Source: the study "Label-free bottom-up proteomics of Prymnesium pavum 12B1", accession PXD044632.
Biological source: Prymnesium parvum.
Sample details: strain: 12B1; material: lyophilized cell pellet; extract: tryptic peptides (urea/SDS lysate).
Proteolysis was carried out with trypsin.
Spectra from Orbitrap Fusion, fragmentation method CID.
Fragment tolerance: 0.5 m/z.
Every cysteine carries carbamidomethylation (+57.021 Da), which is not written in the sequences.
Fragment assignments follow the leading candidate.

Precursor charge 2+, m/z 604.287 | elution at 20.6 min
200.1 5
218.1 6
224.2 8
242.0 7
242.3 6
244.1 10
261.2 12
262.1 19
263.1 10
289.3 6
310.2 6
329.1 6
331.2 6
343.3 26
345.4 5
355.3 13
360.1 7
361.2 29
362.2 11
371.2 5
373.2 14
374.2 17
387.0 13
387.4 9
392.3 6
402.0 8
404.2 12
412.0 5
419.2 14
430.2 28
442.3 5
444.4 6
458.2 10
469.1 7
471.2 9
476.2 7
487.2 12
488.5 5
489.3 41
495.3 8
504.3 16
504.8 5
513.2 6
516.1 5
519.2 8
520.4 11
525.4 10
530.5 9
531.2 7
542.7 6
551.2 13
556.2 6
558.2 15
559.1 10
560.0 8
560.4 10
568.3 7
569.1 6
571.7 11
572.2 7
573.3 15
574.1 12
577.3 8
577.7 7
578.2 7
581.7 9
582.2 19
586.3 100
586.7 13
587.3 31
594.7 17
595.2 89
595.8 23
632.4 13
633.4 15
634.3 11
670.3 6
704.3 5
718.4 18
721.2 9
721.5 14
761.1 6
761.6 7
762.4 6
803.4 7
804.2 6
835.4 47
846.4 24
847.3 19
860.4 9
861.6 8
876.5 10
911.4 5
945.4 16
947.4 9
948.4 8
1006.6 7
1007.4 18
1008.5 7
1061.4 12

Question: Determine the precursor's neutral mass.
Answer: With 1.00728 as the proton mass, (m/z − 1.00728) × 2 = 1206.559 Da.

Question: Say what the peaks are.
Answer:
- y(2) +NK, 261.2
- y(3) +V, 360.1
- y(4) +C, 520.4
- y(6) +SN, 721.5
- y(6)^2, 361.2
- y(7) +N, 835.4
- y(9)^2 +TI, 525.4
- b(4), 373.2
- b(5) +N, 487.2
- b(9), 947.4
- b(10) +N, 1061.4
- y(3)-17, 343.3
- y(6)-17, 704.3
- b(4)-18, 355.3
- b(6)-18, 556.2
- b(7)-18, 670.3
- a(4), 345.4
- precursor-18^2, 595.2

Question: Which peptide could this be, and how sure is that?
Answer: GTTINSNCVNK, probability 99%

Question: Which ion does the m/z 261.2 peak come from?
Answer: mz=261.2; ion=y(2); description=the last 2 residues (NK), charge 1+

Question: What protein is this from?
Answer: EF-hand domain-containing protein (AB1Y20_004348, A0AB34IW44), residues 158 to 168.